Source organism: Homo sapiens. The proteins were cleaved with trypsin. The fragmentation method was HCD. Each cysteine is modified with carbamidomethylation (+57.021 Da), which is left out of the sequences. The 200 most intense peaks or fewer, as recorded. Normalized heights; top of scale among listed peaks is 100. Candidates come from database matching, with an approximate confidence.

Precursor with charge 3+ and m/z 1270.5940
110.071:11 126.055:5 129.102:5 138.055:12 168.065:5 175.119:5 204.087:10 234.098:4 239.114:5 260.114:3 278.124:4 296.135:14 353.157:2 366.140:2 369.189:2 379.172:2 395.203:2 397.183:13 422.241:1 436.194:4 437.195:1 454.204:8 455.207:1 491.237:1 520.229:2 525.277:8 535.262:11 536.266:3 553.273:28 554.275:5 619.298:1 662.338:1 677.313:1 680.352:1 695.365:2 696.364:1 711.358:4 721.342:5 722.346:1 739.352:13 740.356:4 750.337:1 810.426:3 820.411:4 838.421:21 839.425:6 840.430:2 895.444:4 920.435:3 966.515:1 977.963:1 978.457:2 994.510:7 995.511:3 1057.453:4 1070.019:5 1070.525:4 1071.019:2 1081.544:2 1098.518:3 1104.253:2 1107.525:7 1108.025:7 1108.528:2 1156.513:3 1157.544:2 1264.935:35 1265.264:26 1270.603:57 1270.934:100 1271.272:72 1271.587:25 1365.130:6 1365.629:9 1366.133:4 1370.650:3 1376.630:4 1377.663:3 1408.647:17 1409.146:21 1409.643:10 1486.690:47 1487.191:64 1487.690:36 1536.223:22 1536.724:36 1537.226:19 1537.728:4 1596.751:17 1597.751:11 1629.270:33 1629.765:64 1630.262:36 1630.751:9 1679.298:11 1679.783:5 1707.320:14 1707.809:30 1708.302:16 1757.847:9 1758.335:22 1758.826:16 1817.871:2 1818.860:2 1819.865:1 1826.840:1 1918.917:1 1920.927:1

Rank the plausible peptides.
1) GTHTGVWVGVSGSETSEALSRDPETLVGYSMVGCQR (prob. 0.99)

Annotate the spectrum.
- prec³⁺ 13C, 1270.934
- prec³⁺ 13C2, 1271.272
- y30²⁺ 13C, 1629.765
- y28²⁺ 13C, 1487.191
- prec³⁺, 1270.603
- y28²⁺, 1486.690
- y29²⁺ 13C, 1536.724
- y30²⁺ 13C2, 1630.262
- y28²⁺ 13C2, 1487.690
- prec-NH3³⁺, 1264.935
- y30²⁺, 1629.270
- y32²⁺ 13C, 1707.809
- b6, 553.273
- prec-NH3³⁺ 13C, 1265.264
- y29²⁺, 1536.223
- y33²⁺ 13C, 1758.335
- y26²⁺ 13C, 1409.146
- b8, 838.421
- y29²⁺ 13C2, 1537.226
- y14, 1596.751
- y26²⁺, 1408.647
- y32²⁺ 13C2, 1708.302
- y33²⁺ 13C2, 1758.826
- b3, 296.135
- y32²⁺, 1707.320
- b7, 739.352
- b4, 397.183
- b6-H2O, 535.262
- H immonium, 110.071
- y14 13C, 1597.751
- y26²⁺ 13C2, 1409.643
- y33²⁺, 1757.847
- y25²⁺ 13C, 1365.629
- y30²⁺ 13C3, 1630.751
- b5, 454.204
- a6, 525.277
- b10, 994.510
- b22²⁺ 13C, 1108.025
- b22²⁺, 1107.525
- b8 13C, 839.425
- y25²⁺, 1365.130
- b6 13C, 554.275
- y19²⁺, 1070.019
- b7-H2O, 721.342
- y1, 175.119
- internal TH, 239.114
- b5-H2O, 436.194
- b7 13C, 740.356
- b8-H2O, 820.411
- y9, 1057.453
- a7, 711.358
- b3-H2O, 278.124
- y25²⁺ 13C2, 1366.133
- y19²⁺ 13C, 1070.525
- y29²⁺ 13C3, 1537.728
- b9, 895.444
- b10 13C, 995.511
- a8, 810.426
- y12, 1370.650
- b22-H2O²⁺, 1098.518
- b6-H2O 13C, 536.266
- y10, 1156.513
- internal HTGV, 395.203
- b11, 1081.544
- b22²⁺ 13C2, 1108.528
- y17²⁺ 13C, 978.457
- b4-H2O, 379.172
- a4, 369.189
- b8 13C2, 840.430
- y4, 520.229
- y19²⁺ 13C2, 1071.019
- y17²⁺, 977.963
- b5-H2O 13C, 437.195
- y6, 750.337
- b5 13C, 455.207
- a10, 966.515
- y12-NH3²⁺, 677.313
- b7-H2O 13C, 722.346
- y5, 619.298

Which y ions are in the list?
y1, y4, y5, y6, y9, y10, y12, y14, y17, y19, y25, y26, y28, y29, y30, y32 and y33.

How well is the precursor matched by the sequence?
With a calculated m/z of 1270.6001, the error comes to -4.8 ppm.